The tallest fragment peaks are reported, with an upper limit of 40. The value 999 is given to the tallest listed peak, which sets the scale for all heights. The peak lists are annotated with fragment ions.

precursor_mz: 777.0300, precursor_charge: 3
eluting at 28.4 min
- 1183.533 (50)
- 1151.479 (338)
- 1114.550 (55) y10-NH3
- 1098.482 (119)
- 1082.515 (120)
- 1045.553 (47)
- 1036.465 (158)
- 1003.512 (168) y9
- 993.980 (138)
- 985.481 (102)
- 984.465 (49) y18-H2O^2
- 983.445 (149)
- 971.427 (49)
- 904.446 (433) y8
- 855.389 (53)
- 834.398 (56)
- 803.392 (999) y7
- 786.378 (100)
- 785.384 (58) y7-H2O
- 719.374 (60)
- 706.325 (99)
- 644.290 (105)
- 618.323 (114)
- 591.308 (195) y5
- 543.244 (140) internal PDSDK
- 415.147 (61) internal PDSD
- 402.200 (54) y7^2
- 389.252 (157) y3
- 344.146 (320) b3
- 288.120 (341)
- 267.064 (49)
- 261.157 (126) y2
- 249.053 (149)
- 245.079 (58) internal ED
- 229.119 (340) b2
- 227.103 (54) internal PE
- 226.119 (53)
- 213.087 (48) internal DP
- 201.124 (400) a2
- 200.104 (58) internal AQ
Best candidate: VEDPEGNKEEAQVTPDSDKNK
Confidence: 90%
Formula: C95H153N27O41 | Share of listed intensity explained: 61% | Bonds covered: 8 of 20 | Protein's organism: Homo sapiens | Observed mass: 2328.068 Da | Order not shown by the fragments: V1-E2, P4-Q12, P15-D16, S17-D18, N20-K21

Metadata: The sample analysed here came from Homo sapiens. Sample conditions: material: colon mucosa biopsy (sigmoid); clinical group: ulcerative colitis (non-inflamed tissue); method: nanoLC C18, Q Exactive Plus, positive DDA, label-free. Precursors were fragmented using HCD.